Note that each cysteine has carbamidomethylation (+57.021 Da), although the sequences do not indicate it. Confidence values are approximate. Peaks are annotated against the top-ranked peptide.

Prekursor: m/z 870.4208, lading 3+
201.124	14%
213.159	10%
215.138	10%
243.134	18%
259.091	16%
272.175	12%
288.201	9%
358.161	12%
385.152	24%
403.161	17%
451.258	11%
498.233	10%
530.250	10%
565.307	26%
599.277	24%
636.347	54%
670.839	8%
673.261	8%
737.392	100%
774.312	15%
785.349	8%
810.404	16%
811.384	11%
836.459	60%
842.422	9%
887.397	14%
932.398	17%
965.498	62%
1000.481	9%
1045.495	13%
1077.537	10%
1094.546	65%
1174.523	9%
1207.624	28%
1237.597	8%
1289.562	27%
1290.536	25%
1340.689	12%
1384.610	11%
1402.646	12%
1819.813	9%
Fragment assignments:
201.124,internal-VT
215.138,internal-LT
243.134,internal-EI
259.091,internal-EE
288.201,y2+
358.161,internal-IED
385.152,b3-H2O+
403.161,b3+
451.258,y3+
498.233,b4-H2O+
565.307,y4+
599.277,b5-H2O+
636.347,y5+
737.392,y6+
785.349,b7-H2O+
836.459,y7+
932.398,b8+
965.498,y8+
1045.495,b9+
1077.537,y9-NH3+
1094.546,y9+
1174.523,b10+
1207.624,y10+
1289.562,b11+
1384.610,b12-H2O+
1402.646,b12+
Interpretation: ESWLTGEEIEDIIEEVTANYIR
Match probability: 99%
Also possible: none close
Chemical formula: C115H177N27O42; Explained intensity: 79%; Backbone bonds with an ion: 14 of 21; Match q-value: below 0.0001; Neutral mass: 2608.241 Da

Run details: The specimen is from Cricetulus griseus. Experimental condition: strain: CHO-K1 (monoclonal antibody producing); material: cells; medium: SFM-II; treatment: temperature shift to 31 °C. Protease for the digest: trypsin. How were the spectra acquired? On Orbitrap Eclipse, using HCD.